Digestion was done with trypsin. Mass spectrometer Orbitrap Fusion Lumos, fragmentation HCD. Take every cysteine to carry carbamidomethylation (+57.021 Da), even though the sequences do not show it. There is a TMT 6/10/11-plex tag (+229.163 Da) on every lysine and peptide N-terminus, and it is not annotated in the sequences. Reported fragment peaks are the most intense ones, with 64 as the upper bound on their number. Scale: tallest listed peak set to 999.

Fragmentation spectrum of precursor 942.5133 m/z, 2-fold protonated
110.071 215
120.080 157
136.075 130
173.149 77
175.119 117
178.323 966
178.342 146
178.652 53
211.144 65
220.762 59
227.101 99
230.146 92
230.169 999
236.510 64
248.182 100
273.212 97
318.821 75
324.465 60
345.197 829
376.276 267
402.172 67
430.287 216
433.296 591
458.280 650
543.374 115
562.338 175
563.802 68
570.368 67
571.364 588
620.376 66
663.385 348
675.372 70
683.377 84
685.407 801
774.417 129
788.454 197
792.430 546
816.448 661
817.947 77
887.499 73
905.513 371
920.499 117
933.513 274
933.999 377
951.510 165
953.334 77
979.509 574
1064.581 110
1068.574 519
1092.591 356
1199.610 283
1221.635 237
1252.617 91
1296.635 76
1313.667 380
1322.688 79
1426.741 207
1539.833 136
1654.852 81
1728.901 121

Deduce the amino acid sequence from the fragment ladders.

The precursor appears at m/z 942.5133 with charge 2+; its neutral mass is 1883.012 Da.

y series | from C-terminus | start H2O + H+ (19.018):
y1 376.276: +357.258 = K(+229.16)
y2 433.296: +57.020 = G
y3 562.338: +129.042 = E
y4 663.385: +101.047 = T
y5 792.430: +129.045 = E
y6 905.513: +113.083 = L/I
y7 1068.574: +163.061 = Y
y8 1199.610: +131.036 = M
y9 1313.667: +114.057 = N
y10 1426.741: +113.074 = L/I
y11 1539.833: +113.092 = L/I
Subtracting the last y ion from MH+: 344.19 = D with the terminal +229.16

b series, N-terminal residue first, counted from a proton (1.007):
b1 345.197: +344.190 = D with the terminal +229.16
b2 458.280: +113.083 = L/I
b3 571.364: +113.084 = L/I
b4 685.407: +114.043 = N
b5 816.448: +131.041 = M
b6 979.509: +163.061 = Y
b7 1092.591: +113.082 = L/I
b8 1221.635: +129.044 = E
b9 1322.688: +101.053 = T
Last b -> MH+ - H2O (whole peptide): 543.32 = a gap, perhaps K(+229.16) + W

It matches DLLNMYIETEGK, which is 1883.012 Da by calculation. Note that the steps do not separate L from I.

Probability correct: 99%
Annotated peaks:
m/z 136.075: imm Y
m/z 230.169: cleaved tag
m/z 345.197: b1
m/z 376.276: y1
m/z 430.287: a2
m/z 433.296: y2
m/z 458.280: b2
m/z 543.374: a3
m/z 562.338: y3
m/z 571.364: b3
m/z 663.385: y4
m/z 685.407: b4
m/z 774.417: y5-H2O
m/z 788.454: a5
m/z 792.430: y5
m/z 816.448: b5
m/z 887.499: y6-H2O
m/z 905.513: y6
m/z 933.513: parent-H2O++
m/z 933.999: parent-NH3++
m/z 951.510: a6
m/z 979.509: b6
m/z 1068.574: y7
m/z 1092.591: b7
m/z 1199.610: y8
m/z 1221.635: b8
m/z 1296.635: y9-NH3
m/z 1313.667: y9
m/z 1322.688: b9
m/z 1426.741: y10
m/z 1539.833: y11